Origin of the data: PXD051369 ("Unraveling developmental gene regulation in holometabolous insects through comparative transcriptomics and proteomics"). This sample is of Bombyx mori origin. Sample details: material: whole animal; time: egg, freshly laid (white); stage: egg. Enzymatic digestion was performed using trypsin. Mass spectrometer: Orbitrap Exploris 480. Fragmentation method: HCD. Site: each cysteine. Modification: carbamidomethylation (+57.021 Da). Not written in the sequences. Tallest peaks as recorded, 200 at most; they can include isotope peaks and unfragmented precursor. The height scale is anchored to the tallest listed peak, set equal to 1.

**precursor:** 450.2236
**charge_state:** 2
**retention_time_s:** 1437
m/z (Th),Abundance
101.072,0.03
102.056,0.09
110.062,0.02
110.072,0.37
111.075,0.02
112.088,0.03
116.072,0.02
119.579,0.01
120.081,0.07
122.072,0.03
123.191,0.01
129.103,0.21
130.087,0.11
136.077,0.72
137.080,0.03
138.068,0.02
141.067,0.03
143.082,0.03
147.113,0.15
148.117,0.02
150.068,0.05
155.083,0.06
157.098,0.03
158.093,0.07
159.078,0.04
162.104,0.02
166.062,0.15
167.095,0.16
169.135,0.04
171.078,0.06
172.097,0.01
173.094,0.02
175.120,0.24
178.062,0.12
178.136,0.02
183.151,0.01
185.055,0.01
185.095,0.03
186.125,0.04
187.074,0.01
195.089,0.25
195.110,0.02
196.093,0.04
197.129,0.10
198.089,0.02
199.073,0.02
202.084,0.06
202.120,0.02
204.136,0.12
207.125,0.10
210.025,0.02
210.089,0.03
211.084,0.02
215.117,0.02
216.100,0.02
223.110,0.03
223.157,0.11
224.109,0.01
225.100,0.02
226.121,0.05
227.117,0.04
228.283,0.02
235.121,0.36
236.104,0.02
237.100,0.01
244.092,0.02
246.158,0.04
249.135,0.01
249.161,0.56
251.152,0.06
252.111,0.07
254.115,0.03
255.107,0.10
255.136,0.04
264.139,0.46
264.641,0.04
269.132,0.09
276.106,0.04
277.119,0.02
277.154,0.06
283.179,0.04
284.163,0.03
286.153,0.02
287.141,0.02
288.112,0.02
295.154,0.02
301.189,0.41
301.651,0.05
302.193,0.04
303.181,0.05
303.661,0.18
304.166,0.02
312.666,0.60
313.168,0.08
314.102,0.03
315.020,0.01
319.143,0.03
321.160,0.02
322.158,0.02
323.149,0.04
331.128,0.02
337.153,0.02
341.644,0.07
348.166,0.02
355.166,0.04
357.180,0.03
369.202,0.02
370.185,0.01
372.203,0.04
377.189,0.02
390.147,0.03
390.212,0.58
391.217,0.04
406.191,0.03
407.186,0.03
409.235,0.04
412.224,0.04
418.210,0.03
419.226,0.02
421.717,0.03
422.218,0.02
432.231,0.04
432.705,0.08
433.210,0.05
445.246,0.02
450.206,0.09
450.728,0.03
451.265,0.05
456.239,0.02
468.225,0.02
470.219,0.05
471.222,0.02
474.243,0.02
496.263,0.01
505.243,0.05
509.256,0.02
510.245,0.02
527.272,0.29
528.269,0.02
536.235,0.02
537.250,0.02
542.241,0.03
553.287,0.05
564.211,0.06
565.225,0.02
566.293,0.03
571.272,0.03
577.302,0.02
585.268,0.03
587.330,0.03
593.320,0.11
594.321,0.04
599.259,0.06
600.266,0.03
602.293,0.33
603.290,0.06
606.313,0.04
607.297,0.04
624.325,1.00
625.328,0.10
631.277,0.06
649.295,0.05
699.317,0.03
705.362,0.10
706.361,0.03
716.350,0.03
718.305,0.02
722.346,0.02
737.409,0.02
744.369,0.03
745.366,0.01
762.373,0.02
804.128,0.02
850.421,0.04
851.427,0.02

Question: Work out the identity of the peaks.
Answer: 147.113 (y1), 204.136 (y2), 301.189 (y3), 577.302 (y5), 705.362 (y7), 421.717 (y8(2+)), 195.089 (b2), 252.111 (b3), 323.149 (b4), 470.219 (b5), 599.259 (b6), 129.103 (y1-18), 130.087 (y1-17), 186.125 (y2-18), 283.179 (y3-18), 284.163 (y3-17), 412.224 (y4-18), 167.095 (a2), 295.154 (a4), 102.056 (imm. E), 110.072 (imm. H), 120.081 (imm. F), 111.075 (imm. H+i), 148.117 (y1+i), 196.093 (b2+i), 302.193 (y3+i), 422.218 (y8(2+)+i), 471.222 (b5+i), 600.266 (b6+i), 706.361 (y7+i)

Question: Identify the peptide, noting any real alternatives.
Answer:
1. GHGAFEPGK: secure